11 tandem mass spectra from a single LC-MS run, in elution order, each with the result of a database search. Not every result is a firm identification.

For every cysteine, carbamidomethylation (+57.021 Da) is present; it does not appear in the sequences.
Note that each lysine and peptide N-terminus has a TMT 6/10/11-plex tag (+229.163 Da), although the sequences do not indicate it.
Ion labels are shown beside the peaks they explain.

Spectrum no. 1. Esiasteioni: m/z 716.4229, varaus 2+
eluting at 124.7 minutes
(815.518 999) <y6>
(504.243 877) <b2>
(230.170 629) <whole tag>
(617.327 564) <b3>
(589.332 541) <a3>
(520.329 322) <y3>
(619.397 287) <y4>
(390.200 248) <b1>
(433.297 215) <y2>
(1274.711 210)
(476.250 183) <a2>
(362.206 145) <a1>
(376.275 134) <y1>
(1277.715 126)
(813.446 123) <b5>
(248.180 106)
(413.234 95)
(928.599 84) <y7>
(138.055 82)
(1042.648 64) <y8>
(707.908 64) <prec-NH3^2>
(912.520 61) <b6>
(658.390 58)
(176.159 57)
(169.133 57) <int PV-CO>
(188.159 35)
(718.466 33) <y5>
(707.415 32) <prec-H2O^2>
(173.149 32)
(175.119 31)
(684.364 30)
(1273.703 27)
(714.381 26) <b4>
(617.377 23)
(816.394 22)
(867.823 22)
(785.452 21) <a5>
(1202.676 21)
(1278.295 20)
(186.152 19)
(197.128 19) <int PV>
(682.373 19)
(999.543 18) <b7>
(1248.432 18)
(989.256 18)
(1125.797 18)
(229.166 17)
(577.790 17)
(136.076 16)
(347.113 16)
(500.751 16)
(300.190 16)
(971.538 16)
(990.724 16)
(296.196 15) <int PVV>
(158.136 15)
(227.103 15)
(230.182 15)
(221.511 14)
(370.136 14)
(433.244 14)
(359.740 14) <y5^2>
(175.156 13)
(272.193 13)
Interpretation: CNIPVVSGK
Confidence: very strong

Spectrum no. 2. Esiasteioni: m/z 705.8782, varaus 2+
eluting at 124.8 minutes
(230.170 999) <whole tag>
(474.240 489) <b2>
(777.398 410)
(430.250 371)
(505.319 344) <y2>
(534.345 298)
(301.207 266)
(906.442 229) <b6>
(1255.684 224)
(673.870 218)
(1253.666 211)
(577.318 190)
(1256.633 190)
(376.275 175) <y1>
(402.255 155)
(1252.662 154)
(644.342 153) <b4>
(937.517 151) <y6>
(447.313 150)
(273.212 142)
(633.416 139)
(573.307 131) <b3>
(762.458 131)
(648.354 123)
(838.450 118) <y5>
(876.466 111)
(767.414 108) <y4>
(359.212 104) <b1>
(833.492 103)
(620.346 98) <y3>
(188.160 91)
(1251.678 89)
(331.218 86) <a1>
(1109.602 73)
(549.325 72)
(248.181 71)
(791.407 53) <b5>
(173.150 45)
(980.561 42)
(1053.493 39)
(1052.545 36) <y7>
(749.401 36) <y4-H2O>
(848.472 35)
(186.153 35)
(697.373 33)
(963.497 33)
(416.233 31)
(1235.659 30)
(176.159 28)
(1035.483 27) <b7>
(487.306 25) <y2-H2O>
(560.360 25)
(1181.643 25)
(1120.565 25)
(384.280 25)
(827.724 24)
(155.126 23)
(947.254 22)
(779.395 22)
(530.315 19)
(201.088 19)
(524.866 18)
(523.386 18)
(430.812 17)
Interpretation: EDVAFDEK
Confidence: very strong

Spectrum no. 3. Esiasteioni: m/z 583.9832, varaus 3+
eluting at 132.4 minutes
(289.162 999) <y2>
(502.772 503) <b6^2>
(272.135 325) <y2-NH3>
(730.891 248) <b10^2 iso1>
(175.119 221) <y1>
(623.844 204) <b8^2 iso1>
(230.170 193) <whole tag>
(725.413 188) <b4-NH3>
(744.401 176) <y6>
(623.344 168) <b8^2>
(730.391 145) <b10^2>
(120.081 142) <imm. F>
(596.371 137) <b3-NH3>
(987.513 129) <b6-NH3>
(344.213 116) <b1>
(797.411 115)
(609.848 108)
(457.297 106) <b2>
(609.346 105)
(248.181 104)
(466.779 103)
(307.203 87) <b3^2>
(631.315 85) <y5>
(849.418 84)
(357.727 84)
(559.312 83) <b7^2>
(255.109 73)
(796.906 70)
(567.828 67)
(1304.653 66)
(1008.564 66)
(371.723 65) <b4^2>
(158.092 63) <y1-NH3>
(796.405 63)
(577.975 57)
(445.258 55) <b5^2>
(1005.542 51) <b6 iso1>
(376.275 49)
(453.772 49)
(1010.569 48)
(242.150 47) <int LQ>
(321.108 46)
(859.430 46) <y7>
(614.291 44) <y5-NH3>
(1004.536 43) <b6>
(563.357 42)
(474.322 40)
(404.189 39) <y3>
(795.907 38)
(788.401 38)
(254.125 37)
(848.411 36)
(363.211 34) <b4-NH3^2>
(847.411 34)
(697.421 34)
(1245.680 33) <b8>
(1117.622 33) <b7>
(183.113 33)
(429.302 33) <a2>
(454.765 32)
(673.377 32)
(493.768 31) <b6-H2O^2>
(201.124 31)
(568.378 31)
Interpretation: NLREFDLQVDNR isolated at M+2
Confidence: very strong

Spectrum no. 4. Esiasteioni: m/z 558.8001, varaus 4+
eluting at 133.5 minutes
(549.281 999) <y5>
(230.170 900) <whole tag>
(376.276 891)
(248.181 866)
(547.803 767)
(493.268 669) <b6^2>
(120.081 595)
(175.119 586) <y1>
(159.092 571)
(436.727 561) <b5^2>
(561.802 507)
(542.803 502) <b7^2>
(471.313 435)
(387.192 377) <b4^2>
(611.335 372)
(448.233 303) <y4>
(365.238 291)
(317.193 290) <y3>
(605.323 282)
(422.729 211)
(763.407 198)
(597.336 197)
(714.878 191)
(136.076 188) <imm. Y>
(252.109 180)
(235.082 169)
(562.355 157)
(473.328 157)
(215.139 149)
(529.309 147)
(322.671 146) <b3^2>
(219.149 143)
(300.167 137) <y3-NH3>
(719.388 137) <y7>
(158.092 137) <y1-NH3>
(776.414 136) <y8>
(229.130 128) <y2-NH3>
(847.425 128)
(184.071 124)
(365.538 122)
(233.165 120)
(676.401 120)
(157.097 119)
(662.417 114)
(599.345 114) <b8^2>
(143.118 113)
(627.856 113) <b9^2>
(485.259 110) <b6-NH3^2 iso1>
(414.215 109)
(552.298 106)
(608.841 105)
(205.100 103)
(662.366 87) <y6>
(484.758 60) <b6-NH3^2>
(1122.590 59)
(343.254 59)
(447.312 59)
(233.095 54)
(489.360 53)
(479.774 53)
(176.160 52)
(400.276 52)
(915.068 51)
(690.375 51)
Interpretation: NHYEVLVLGGGSGGITMAAR isolated at M+1
Confidence: very strong

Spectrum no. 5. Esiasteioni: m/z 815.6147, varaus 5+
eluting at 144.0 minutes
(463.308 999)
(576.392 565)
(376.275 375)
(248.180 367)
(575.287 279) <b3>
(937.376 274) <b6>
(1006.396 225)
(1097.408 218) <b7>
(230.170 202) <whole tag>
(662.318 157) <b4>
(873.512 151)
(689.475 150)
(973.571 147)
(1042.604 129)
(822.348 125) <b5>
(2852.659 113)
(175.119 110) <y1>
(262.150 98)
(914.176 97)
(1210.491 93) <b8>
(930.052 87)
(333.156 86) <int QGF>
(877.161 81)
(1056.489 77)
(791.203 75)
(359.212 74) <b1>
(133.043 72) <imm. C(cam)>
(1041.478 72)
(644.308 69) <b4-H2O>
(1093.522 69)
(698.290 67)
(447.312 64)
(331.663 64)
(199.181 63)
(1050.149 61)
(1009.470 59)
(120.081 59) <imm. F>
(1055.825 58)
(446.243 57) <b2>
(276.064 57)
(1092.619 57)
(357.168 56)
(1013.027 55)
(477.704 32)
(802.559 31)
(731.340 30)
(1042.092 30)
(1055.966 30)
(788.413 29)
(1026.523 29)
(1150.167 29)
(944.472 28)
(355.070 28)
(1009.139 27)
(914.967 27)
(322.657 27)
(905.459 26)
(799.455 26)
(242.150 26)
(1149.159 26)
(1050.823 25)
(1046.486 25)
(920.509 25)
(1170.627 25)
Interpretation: ESESCDCLQGFQLTHSLGGGTGSGM[Oxidation]GTLLISKIR isolated at M+3
Confidence: strong

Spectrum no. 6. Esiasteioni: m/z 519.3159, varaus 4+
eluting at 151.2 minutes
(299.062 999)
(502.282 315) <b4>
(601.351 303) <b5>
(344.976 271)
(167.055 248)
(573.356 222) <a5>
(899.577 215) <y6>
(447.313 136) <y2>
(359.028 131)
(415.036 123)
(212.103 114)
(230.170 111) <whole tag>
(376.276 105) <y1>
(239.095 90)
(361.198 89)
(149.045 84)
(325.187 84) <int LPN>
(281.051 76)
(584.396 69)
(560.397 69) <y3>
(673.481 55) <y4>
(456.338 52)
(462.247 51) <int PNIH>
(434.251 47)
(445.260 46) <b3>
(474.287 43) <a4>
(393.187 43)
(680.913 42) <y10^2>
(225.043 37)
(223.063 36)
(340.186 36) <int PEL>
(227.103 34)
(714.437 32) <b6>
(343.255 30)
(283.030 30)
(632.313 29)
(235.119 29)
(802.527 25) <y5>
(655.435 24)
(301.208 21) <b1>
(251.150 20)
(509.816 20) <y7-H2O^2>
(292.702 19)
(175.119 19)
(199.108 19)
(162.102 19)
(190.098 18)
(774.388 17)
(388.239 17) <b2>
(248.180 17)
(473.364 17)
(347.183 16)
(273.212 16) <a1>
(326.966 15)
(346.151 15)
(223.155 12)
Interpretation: ASGGVLPNIHPELLAK
Confidence: very strong

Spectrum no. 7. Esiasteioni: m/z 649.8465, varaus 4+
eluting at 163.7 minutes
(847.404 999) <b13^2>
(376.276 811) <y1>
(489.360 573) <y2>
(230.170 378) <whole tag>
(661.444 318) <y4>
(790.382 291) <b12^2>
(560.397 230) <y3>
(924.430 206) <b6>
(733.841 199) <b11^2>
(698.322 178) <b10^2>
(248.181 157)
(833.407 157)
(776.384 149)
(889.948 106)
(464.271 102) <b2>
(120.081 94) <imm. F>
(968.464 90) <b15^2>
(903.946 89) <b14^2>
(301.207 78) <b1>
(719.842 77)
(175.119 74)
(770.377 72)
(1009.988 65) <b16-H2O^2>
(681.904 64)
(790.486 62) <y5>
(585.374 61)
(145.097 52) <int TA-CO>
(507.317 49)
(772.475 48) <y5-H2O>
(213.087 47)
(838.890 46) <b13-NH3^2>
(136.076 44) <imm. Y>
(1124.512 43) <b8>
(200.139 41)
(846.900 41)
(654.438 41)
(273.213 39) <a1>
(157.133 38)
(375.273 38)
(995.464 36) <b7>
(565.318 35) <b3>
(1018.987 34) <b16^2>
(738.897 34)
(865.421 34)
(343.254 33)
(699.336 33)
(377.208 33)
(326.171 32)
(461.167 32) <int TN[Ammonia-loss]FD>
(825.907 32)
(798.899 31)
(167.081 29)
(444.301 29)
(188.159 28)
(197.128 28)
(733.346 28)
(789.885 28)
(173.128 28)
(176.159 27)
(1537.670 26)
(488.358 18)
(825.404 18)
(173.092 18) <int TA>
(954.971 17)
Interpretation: AYTN[Ammonia-loss]FDAERDALNIETAIK
Confidence: moderate

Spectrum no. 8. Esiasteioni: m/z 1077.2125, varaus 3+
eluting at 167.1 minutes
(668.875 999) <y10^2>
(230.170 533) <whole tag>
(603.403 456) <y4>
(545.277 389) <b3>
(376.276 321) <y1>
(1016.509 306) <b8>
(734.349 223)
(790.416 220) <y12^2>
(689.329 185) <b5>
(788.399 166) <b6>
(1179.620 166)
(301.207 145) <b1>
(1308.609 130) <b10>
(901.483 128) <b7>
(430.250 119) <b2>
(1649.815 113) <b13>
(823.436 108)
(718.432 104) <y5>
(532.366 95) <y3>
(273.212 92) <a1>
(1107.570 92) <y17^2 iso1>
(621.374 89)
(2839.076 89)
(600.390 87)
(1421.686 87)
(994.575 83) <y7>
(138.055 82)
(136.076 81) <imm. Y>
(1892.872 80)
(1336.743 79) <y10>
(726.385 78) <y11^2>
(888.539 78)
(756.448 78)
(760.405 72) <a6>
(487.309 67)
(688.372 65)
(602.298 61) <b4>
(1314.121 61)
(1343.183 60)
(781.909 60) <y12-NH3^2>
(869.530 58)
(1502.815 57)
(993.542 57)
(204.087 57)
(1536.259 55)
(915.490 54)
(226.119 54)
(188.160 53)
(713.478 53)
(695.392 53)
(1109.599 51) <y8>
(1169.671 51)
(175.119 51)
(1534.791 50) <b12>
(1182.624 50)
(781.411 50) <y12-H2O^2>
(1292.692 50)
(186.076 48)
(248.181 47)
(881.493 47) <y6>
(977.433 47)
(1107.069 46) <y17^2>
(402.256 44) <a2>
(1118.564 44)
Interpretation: AEDGSVIDYELIDQDARDLYDAGVK isolated at M+1
Confidence: strong

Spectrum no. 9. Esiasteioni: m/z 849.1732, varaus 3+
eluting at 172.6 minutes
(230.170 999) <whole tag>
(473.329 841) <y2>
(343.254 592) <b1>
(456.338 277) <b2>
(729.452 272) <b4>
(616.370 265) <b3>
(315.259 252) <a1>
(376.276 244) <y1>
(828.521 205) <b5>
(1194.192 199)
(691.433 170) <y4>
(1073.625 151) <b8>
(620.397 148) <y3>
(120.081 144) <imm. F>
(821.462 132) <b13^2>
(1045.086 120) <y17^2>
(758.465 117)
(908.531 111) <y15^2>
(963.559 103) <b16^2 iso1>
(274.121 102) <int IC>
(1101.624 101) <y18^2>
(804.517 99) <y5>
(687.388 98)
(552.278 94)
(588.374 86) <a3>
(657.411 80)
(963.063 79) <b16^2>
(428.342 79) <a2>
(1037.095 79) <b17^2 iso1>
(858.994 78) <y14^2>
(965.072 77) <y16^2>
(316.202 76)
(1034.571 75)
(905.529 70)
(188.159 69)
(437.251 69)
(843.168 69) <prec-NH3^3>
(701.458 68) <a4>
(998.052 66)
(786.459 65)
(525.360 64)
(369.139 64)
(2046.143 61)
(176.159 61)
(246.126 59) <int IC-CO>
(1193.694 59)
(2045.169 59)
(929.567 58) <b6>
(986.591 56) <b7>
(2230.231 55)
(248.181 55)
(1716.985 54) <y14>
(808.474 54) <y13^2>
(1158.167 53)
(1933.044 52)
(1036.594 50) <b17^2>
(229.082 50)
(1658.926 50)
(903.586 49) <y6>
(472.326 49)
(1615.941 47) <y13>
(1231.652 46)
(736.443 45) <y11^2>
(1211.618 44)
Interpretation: LICLVTGSPSIRDVIAFPK isolated at M+1
Confidence: very strong

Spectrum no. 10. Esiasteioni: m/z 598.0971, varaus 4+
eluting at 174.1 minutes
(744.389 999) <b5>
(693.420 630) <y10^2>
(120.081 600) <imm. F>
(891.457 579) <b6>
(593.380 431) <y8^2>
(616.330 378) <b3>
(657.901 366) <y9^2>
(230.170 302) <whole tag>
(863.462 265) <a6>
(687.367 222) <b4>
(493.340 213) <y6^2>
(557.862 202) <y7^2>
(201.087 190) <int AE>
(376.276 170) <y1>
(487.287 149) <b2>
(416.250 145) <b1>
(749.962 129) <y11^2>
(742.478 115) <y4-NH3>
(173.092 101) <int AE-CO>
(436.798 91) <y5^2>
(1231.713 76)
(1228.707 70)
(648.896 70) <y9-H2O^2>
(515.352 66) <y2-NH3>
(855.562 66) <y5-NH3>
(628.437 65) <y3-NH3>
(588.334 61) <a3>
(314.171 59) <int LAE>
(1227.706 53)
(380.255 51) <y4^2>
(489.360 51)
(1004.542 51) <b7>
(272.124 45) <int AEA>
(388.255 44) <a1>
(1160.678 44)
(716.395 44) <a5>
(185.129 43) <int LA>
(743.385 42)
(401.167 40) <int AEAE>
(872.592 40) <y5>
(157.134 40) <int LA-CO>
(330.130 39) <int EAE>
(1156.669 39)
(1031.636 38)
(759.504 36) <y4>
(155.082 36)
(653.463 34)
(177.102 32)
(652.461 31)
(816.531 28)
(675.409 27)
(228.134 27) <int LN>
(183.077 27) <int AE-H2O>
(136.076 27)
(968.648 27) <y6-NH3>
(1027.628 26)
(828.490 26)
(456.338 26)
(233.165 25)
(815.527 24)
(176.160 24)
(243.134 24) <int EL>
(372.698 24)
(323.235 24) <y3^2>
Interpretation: WAEAGFLAEAELLNLRK
Confidence: very strong

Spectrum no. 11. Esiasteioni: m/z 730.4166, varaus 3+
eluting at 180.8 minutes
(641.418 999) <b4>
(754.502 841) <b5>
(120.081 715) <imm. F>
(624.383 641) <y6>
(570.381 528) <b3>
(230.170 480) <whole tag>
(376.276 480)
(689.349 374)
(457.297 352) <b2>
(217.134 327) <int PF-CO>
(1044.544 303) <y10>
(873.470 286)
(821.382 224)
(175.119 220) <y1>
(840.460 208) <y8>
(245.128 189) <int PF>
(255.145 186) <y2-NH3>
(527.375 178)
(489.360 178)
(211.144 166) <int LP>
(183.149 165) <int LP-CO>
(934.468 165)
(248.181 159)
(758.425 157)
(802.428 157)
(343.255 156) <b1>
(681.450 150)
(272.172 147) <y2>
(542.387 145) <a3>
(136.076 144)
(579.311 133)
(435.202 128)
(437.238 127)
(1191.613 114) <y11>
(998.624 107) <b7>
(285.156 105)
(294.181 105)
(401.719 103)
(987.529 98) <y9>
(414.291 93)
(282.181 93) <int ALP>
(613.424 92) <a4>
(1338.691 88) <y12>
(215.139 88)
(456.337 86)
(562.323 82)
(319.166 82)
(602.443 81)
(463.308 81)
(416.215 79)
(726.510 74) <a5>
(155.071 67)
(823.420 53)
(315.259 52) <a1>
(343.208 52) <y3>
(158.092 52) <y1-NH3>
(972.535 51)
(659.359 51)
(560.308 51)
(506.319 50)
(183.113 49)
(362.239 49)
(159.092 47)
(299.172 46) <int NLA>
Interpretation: LNLALPFFGFSEPLAAPR
Confidence: very strong

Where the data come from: The material is from Homo sapiens. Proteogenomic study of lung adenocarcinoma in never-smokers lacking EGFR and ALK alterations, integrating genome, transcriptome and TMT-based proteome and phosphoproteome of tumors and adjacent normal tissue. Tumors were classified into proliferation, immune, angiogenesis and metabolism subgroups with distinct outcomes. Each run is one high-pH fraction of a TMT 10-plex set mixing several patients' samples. Sample details: material: lung tissue; clinical group: never-smoker lung adenocarcinoma without EGFR or ALK alteration; extract: tryptic peptides, high-pH reversed-phase fraction, global proteome; fraction: 11. Cleavage enzyme: trypsin. Run on Q Exactive, fragmented with HCD.